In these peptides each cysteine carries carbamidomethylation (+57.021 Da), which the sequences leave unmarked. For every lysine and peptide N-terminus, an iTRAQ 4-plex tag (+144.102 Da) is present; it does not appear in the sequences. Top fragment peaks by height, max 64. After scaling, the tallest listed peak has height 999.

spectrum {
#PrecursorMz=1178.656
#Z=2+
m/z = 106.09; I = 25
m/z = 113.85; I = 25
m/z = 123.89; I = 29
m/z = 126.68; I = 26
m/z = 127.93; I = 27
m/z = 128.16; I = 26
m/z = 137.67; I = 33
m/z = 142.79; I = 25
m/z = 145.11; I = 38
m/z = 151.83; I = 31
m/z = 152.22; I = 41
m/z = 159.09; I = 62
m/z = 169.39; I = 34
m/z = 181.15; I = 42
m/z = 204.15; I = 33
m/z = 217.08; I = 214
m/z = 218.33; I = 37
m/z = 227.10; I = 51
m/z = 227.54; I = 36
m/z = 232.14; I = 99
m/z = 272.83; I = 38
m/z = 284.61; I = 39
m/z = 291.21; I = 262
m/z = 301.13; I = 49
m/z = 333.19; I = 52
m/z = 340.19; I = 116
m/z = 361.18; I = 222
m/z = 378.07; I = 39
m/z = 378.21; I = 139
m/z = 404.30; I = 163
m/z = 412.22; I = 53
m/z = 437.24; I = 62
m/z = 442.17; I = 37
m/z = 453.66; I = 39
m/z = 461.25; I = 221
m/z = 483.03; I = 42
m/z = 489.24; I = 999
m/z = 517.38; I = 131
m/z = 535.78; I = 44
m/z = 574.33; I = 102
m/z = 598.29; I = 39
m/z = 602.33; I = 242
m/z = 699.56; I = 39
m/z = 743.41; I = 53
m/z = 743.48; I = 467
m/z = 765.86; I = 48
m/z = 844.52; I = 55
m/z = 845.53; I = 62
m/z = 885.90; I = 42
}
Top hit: SEQIPLSNWAELTPELLK
Conf.: 99%
Share of listed intensity explained: 72% | Cleavages seen: 9 of 17 | Protein's organism: Mus musculus | Order not fixed by the main ion series: P5-L12, P14-E15
Annotation:
291.21  y1
404.30  y2
517.38  y3
743.48  y5
844.52  y6
232.14  b1
361.18  b2
489.24  b3
602.33  b4
204.15  a1
333.19  a2
461.25  a3
574.33  a4
227.10  internal PE
301.13  internal NW
340.19  internal PEL
412.22  internal PLSN
598.29  internal PLSNW
159.09  immonium W
145.11  whole tag

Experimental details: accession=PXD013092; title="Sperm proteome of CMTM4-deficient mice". The biological material was derived from Mus musculus. Recorded for this sample: material: sperm; itraq mix: Cmtm4 knockout and wild type. Digest: trypsin. Spectrometer: Q Exactive.